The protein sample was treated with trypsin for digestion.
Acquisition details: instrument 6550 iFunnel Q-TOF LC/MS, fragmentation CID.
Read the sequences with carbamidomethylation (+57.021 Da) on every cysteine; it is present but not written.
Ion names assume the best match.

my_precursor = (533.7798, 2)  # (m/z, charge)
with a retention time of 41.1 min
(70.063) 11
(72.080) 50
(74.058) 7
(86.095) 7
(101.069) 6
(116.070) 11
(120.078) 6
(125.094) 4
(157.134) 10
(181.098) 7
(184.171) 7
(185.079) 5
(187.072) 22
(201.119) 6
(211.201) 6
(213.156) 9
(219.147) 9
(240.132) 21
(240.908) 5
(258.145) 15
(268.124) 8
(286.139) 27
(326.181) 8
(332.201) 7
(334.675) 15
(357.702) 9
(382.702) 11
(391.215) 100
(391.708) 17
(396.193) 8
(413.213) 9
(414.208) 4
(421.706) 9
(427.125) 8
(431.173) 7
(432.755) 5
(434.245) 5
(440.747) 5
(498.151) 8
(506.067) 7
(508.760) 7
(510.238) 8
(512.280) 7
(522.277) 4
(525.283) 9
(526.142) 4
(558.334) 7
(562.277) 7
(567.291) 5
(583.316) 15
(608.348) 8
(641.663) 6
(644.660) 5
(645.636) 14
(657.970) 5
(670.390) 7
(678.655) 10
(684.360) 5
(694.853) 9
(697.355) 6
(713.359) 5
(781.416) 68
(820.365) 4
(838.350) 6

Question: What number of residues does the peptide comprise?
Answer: A total of 11 residues.

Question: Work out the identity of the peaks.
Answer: 326.181 y3 +HGL; 413.213 y4 +S; 512.280 y5 +V; 583.316 y6 +A; 684.360 y7 +T; 781.416 y8 +P; 391.215 y8++; 440.747 y9++ +V; 187.072 b2 +EG; 286.139 b3 +V; 268.124 b3-H2O; 258.145 a3; 70.063 P immonium; 72.080 V immonium; 86.095 L/I immonium

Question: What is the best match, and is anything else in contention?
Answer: EGVPTAVSHGL [99%]

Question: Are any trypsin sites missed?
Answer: None present.

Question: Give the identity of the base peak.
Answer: m/z 391.215 is due to y8++, that is, the last 8 residues (PTAVSHGL), charge 2+.

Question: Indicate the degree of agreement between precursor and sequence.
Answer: Using the theoretical m/z of 533.7800, one obtains an error of -0.4 ppm.

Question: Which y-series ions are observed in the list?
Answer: y3, y4, y5, y6, y7, y8 and y9.